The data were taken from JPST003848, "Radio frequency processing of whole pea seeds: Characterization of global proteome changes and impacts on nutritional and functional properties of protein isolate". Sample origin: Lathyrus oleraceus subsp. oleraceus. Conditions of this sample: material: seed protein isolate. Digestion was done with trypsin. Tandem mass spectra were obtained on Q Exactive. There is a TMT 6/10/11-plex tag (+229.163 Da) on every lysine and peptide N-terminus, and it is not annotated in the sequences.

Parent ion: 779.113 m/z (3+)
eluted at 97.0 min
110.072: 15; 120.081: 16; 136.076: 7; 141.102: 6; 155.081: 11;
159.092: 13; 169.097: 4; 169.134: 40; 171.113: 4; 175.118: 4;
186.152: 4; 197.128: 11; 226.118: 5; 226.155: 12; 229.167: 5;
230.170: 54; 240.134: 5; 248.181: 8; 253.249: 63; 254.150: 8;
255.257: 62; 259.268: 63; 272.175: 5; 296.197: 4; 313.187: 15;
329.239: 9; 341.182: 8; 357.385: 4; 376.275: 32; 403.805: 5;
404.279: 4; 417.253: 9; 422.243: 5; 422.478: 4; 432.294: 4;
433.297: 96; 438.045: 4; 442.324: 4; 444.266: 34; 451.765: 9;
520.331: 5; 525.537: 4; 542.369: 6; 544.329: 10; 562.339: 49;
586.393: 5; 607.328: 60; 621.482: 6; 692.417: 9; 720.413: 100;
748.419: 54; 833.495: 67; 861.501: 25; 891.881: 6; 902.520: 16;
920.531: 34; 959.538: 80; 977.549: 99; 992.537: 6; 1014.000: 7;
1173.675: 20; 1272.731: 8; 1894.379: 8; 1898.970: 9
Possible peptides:
* VDYIISGPVVAMIWEGK (0.99)
PTMs: only the fixed ones
Explained intensity: 71%
Bond coverage: 15 of 16
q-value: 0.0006
Precursor neutral mass: 2334.317 Da
Labelled peaks: imm(Y) at 136.076, internal GP at 155.081, imm(W) at 159.092, internal PV-CO at 169.134, internal VA at 171.113, internal PV at 197.128, tag ion at 230.170, internal GPV at 254.150, internal PVV at 296.197, b1 at 329.239, internal SGPV at 341.182, y1 at 376.275, y2 at 433.297, b2 at 444.266, y3-H2O at 544.329, y3 at 562.339, b3 at 607.328, a4 at 692.417, b4 at 720.413, y4 at 748.419, b5 at 833.495, y5 at 861.501, b6-H2O at 902.520, b6 at 920.531, b7-H2O at 959.538, b7 at 977.549, y6 at 992.537, b9 at 1173.675, b10 at 1272.731